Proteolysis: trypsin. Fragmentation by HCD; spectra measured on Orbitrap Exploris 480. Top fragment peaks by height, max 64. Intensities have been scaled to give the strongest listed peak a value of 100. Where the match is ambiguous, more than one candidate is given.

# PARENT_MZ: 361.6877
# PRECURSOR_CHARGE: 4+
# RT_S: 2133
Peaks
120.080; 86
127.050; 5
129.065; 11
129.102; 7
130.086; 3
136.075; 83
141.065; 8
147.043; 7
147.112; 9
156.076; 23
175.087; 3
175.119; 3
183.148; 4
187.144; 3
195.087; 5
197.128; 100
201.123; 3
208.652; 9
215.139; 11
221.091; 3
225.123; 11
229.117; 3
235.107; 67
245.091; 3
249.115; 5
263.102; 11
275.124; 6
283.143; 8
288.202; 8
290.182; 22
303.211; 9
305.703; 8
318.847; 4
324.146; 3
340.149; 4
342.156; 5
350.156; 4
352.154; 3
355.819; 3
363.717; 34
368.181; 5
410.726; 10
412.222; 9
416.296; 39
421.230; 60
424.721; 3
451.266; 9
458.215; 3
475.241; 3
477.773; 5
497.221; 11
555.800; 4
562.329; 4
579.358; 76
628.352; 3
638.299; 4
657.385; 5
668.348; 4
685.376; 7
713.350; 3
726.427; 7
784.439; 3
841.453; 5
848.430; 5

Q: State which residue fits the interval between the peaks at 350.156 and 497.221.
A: The gap equals 147.065 and corresponds to phenylalanine (F), which has a residue mass of 147.068.

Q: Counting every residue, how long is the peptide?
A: Residues: 12.

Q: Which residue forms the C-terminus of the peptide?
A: H, that is, histidine.

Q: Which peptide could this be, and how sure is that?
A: YGNFRPLVFGHH
Assignment confidence: firm, 99%

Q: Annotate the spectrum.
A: 120.080 = immonium F, 136.075 = immonium Y, 156.076 = y1, 221.091 = b2, 249.115 = y4++, 275.124 = y2-H2O, 342.156 = int(FGH), 350.156 = y3, 368.181 = b6++, 424.721 = b7++, 475.241 = int(GNFR), 497.221 = y4, 638.299 = b5, 848.430 = b7

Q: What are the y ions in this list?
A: y1, y3 and y4.

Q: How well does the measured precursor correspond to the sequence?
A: By calculation the m/z is 361.6875, which means an error of +0.7 ppm.